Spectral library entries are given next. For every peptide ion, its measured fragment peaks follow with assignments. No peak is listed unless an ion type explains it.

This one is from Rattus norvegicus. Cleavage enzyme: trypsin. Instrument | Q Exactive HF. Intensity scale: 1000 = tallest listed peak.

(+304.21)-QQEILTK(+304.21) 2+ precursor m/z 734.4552
305.215|61 whole tag
405.278|29 a1
433.273|112 b1
451.320|98 y1
533.337|12 a2
552.368|125 y2
561.332|57 b2
662.380|31 a3
665.452|143 y3
690.374|191 b3
725.451|22 p-H2O(2+)
775.464|38 a4
778.536|84 y4
803.458|198 b4
888.548|12 a5
889.568|11 y5-H2O
907.578|49 y5
916.543|155 b5
999.578|15 b6-H2O
1018.610|22 y6-NH3
1035.640|69 y6
1467.903|1000 p
Estimated confidence: secure, 99%

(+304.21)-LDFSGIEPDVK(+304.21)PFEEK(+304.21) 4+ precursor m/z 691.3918
120.081|537 imm F
305.215|416 whole tag
418.299|144 b1
451.320|878 y1
533.326|269 b2
562.352|85 y2-H2O
580.364|258 y2
680.395|103 b3
709.407|158 y3
744.459|333 internal PDVK(+304.21)
749.417|140 b4-H2O
767.428|140 b4
806.436|143 b5-H2O
824.448|1000 b5
856.477|90 y4
937.533|212 b6
953.528|718 y5
1066.576|211 b7
1385.826|166 y6
1484.901|120 y7
1696.979|638 y9
Estimated confidence: secure, 99%